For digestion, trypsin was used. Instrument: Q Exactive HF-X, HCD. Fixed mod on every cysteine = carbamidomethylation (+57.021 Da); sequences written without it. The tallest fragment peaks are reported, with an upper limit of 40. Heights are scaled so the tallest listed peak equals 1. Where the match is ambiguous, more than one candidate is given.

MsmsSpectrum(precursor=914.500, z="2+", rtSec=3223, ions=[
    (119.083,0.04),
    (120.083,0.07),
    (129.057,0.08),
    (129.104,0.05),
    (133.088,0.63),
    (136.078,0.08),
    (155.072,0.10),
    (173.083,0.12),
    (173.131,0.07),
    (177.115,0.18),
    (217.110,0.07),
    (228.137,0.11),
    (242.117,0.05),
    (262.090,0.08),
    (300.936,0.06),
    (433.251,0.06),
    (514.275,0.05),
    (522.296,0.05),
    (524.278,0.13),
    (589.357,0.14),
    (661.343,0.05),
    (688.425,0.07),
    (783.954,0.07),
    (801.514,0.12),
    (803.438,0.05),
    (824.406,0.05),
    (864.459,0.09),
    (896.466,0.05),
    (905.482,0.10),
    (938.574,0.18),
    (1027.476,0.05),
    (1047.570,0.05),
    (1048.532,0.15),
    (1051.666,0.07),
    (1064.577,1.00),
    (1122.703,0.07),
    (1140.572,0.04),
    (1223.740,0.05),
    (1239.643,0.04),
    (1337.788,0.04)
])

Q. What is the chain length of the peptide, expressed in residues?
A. It contains 17 residues.

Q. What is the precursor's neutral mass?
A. A neutral mass of 1826.985 Da follows from (m/z − 1.00728) × 2.

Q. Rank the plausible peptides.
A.
#1 TCAGTNTALHLVRPLGF (prob. 90%)

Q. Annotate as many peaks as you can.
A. 433.251 (y4); 589.357 (y5 +R); 688.425 (y6 +V); 801.514 (y7 +L); 938.574 (y8 +H); 1051.666 (y9 +L); 1122.703 (y10 +A); 1223.740 (y11 +T); 1337.788 (y12 +N); 783.954 (y15^2 +AGT); 262.090 (b2 +TC); 1027.476 (b10); 1140.572 (b11 +L); 1239.643 (b12 +V); 803.438 (b15^2 +RPL); 905.482 (p-H2O^2); 120.083 (immonium F)

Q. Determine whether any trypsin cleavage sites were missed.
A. Count: 0.